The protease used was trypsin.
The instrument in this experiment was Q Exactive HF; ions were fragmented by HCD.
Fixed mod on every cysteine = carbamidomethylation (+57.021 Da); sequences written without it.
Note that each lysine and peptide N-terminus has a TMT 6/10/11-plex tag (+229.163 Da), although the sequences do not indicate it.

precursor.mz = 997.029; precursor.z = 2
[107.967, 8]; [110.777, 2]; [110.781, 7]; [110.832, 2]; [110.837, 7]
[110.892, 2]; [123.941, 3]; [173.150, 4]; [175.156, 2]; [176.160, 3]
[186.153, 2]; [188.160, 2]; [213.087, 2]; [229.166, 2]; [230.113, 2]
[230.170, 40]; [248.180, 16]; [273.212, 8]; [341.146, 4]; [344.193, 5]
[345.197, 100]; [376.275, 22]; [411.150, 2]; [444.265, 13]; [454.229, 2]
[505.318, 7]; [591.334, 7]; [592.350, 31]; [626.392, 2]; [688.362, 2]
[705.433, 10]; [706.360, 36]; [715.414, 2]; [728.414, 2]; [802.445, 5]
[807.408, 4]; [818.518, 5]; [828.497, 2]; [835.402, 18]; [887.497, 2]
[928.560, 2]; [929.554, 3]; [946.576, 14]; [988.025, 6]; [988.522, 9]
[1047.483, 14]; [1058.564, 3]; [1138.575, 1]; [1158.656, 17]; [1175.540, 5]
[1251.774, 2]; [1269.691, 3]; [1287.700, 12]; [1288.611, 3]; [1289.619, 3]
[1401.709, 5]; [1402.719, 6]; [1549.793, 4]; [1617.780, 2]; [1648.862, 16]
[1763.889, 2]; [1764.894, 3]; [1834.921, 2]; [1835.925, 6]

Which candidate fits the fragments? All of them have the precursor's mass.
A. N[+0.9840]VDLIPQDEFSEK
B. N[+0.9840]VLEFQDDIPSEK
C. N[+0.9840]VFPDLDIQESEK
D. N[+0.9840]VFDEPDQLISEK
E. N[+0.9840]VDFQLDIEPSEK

Option D. Ion types: b and y; matched: 9 for A, 9 for B, 11 for C, 20 for D and 11 for E.

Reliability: 0.99
Fragment ions: internal-PD at 213.087 | intact tag at 230.170 | internal-PDQ at 341.146 | b1 at 345.197 | y1 at 376.275 | b2 at 444.265 | internal-PDQL at 454.229 | y2 at 505.318 | b3 at 591.334 | y3 at 592.350 | y4 at 705.433 | b4 at 706.360 | a5 at 807.408 | y5 at 818.518 | b5 at 835.402 | y6-H2O at 928.560 | y6-NH3 at 929.554 | y6 at 946.576 | precursor-H2O++ at 988.025 | precursor-NH3++ at 988.522 | b7 at 1047.483 | y8 at 1158.656 | b8 at 1175.540 | y9-H2O at 1269.691 | y9 at 1287.700 | b10 at 1401.709 | y10 at 1402.719 | y11 at 1549.793 | b12 at 1617.780 | y12 at 1648.862